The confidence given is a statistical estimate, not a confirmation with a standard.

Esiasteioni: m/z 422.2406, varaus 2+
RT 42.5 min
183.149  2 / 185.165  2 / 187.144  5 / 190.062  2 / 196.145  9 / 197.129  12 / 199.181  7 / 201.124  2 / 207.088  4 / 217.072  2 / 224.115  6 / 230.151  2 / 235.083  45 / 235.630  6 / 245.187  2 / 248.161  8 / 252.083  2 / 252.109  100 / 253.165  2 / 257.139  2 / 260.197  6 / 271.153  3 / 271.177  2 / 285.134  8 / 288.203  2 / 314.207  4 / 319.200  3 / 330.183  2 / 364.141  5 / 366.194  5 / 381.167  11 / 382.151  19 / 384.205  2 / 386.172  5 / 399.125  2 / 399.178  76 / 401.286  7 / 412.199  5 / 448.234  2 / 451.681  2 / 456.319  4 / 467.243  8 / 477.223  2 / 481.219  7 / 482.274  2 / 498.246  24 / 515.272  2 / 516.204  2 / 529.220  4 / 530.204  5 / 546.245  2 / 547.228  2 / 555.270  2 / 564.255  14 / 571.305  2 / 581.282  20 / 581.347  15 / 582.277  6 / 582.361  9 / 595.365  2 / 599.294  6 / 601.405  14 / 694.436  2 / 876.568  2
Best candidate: NHFVTIL
Est. probability: 80%
Assignments: 201.124 is internal-VT | 224.115 is a2 | 235.083 is b2-NH3 | 245.187 is y2 | 252.109 is b2 | 257.139 is internal-HF-CO | 285.134 is internal-HF | 314.207 is internal-VTI | 381.167 is b3-H2O | 382.151 is b3-NH3 | 384.205 is internal-HFV | 399.178 is b3 | 481.219 is b4-NH3 | 498.246 is b4 | 581.282 is b5-H2O | 599.294 is b5

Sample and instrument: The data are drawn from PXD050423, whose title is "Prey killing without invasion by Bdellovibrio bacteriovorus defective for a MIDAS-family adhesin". Proteomics of empty E. coli prey bdelloplasts left after predation by a Bdellovibrio bacteriovorus mutant lacking the MIDAS adhesin gene bd0875. The aim was to show that predator proteins secreted during failed invasion remain in the dead prey. A single enriched sample was analysed. Urea denaturation, TCEP reduction, chloroacetamide alkylation, LysC and trypsin digestion, C18 stage-tip desalting; nanoLC (C18, 120 min gradient) on Q Exactive, DDA, HCD. Recorded for this sample: organism: Escherichia coli prey with Bdellovibrio bacteriovorus predator; strain: B. bacteriovorus HD100 Δbd0875 on E. coli S17-1; material: empty bdelloplasts enriched by Percoll gradient; genotype: predator deletion of bd0875 (MIDAS adhesin). The protease used was trypsin. Spectra were recorded on Q Exactive using HCD fragmentation.